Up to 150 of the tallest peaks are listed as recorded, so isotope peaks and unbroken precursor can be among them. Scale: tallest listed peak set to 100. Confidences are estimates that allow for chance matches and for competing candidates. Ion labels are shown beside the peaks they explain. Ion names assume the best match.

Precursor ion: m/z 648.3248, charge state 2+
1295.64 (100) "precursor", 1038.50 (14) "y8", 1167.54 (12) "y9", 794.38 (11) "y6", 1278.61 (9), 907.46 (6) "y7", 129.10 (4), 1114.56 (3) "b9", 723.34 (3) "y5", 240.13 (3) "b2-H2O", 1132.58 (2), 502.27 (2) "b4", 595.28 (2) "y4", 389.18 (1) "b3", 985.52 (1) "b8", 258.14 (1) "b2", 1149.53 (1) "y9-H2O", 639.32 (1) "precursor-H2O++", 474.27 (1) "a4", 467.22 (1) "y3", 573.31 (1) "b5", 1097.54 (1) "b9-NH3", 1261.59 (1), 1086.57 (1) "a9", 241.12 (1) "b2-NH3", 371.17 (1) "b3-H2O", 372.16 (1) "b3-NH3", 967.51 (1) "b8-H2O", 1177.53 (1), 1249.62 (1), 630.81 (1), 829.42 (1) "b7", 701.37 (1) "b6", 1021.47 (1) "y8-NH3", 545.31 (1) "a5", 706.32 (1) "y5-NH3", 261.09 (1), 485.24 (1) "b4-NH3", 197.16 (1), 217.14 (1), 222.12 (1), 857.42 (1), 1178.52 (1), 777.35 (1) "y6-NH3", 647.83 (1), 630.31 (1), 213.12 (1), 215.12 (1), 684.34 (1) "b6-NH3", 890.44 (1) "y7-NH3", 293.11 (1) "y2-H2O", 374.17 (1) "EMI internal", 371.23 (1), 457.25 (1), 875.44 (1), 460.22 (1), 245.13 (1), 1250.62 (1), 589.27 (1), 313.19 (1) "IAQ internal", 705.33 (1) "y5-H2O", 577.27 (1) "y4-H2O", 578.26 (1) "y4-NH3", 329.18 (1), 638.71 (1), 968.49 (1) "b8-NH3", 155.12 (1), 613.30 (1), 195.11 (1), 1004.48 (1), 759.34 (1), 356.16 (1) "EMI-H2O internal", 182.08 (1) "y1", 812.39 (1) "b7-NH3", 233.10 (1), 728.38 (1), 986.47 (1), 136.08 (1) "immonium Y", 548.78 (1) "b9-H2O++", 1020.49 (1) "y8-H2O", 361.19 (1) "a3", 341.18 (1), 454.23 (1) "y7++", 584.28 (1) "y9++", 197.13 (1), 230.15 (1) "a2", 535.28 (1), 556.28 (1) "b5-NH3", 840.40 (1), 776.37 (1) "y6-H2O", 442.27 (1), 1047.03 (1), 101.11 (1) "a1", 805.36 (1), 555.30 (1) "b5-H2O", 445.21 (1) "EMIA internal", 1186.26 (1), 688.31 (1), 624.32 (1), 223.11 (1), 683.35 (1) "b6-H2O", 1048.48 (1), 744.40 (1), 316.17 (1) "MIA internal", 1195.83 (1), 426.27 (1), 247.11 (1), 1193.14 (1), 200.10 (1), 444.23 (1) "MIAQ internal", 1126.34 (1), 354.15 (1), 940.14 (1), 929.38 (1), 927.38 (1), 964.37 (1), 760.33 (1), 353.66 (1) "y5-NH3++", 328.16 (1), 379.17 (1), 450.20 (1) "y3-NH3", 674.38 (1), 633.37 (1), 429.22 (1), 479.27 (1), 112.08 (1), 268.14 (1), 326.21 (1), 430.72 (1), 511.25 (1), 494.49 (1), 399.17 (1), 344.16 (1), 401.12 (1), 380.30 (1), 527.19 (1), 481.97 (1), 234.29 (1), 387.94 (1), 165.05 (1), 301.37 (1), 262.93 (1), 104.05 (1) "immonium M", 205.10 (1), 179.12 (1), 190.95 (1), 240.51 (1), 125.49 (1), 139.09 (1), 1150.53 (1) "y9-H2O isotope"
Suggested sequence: KEMIAQQREY (confidence 99%)
Modifications: none; Elemental formula: C55H90N16O18S; Matched intensity: 88%; Backbone bonds with an ion: 9 of 9; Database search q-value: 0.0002; Protein match: Survival of motor neuron-related-splicing factor 30 (SMNDC1, O75940); Residues: 143-152; Species: Homo sapiens; Observed mass: 1294.635 Da; Order not shown by the fragments: none

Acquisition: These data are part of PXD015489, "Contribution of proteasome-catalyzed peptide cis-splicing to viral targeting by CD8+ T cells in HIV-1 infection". Sampled organism(s): Homo sapiens. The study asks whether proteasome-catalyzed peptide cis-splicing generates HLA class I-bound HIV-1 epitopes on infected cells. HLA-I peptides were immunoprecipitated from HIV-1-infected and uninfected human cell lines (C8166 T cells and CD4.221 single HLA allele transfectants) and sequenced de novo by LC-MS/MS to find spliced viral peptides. Experimental condition: strain: C8166; material: T cell line cells; treatment: HIV-1 IIIB infection; extract: HLA class I-bound peptides (W6/32 immunoprecipitation). The analysis was done without digesting the sample with a protease. Note that the instrument was Orbitrap Fusion Lumos.